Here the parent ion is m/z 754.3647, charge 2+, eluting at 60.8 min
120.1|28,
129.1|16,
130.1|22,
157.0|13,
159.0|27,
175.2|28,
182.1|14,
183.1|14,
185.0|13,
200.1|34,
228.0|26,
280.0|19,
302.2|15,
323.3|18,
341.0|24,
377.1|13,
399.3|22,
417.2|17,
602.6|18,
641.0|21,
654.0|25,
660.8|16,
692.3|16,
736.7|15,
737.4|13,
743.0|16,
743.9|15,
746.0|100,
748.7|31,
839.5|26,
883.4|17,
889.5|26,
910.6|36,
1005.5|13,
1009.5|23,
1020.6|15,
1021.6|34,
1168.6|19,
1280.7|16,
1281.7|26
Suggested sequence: QVLFMNENDIER - 0.99
PTMs: none
Calculated mass: 1506.7137 Da
Share of listed intensity explained: 32%
Cleavages seen: 6 of 11
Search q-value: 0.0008
Neutral mass: 1506.715 Da
Interpreted peaks:
120.1|28 F immonium,
129.1|16 n/a,
130.1|22 n/a,
157.0|13 y1-H2O,
159.0|27 n/a,
175.2|28 y1,
182.1|14 n/a,
183.1|14 n/a,
185.0|13 n/a,
200.1|34 a2,
228.0|26 b2,
280.0|19 n/a,
302.2|15 n/a,
323.3|18 b3-H2O,
341.0|24 b3,
377.1|13 n/a,
399.3|22 y3-H2O,
417.2|17 y3,
602.6|18 n/a,
641.0|21 y10++,
654.0|25 n/a,
660.8|16 n/a,
692.3|16 n/a,
736.7|15 n/a,
737.4|13 n/a,
743.0|16 n/a,
743.9|15 n/a,
746.0|100 n/a,
748.7|31 n/a,
839.5|26 n/a,
883.4|17 n/a,
889.5|26 y7,
910.6|36 n/a,
1005.5|13 n/a,
1009.5|23 n/a,
1020.6|15 y8,
1021.6|34 n/a,
1168.6|19 n/a,
1280.7|16 y10,
1281.7|26 n/a

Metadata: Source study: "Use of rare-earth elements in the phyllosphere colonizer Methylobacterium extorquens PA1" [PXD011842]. Taxonomy: Methylorubrum extorquens PA1. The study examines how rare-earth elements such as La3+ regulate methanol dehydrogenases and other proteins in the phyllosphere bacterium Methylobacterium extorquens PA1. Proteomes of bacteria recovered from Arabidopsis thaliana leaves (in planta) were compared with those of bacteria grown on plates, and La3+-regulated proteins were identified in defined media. Digestion protease: trypsin. Acquired on Orbitrap Fusion with HCD. The fragment scans are low resolution (about ±0.5 m/z).